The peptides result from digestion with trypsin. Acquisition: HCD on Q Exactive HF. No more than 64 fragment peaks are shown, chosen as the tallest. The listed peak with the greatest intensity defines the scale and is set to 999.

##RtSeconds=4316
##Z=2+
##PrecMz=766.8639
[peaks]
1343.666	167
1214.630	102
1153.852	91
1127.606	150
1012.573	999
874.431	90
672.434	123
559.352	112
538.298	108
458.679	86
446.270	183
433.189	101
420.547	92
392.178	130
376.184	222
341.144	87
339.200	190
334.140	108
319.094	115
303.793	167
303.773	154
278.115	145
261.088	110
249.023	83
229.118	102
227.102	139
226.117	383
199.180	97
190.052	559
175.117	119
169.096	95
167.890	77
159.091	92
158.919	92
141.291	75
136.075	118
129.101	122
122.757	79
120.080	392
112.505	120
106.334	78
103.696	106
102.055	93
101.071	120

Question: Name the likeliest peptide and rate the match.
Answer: (ac)-M(ox)ESDPNELLSALR
Conf.: 99%

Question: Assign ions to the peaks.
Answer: 102.06: imm. E | 175.12: y1 | 190.05: b1 | 319.09: b2 | 341.14: internal PNE | 446.27: y4 | 559.35: y5 | 672.43: y6 | 1012.57: y9 | 1127.61: y10 | 1214.63: y11 | 1343.67: y12

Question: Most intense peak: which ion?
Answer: The identity of the m/z 1012.573 peak is y9: the last 9 residues (PNELLSALR), charge 1+.

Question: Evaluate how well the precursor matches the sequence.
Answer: Referenced to the computed m/z of 766.8667, the error is -3.6 ppm.

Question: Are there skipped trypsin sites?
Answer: No site was missed.

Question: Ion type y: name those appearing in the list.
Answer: y1, y4, y5, y6, y9, y10, y11 and y12.